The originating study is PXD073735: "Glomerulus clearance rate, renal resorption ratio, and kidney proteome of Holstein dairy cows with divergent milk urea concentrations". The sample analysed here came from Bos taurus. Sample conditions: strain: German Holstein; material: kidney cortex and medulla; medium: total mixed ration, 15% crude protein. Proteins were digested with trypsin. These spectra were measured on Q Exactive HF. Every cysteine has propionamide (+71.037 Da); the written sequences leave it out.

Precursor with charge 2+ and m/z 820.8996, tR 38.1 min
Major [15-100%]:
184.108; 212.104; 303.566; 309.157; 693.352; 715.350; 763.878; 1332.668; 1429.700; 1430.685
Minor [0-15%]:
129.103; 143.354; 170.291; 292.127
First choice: NPPPLDANEPYNTAK
Reliability: highly likely
Precursor error: +0.3 ppm | Matched intensity: 82% | Bonds covered: 4 of 14 | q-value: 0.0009 | Protein match: Lipoyl synthase, mitochondrial (LIAS, Q5BIP7) | Position in protein: 151-165 | Order not shown by the fragments: P4-E9, P10-K15
Interpreted peaks:
| m/z | ion |
|---|---|
| 129.103 | y1-18 |
| 184.108 | a2 |
| 212.104 | b2 |
| 292.127 | b3-17 |
| 309.157 | b3 |
| 693.352 | y6 |
| 715.350 | y13^2+ |
| 763.878 | y14^2+ |
| 1332.668 | y12 |
| 1429.700 | y13 |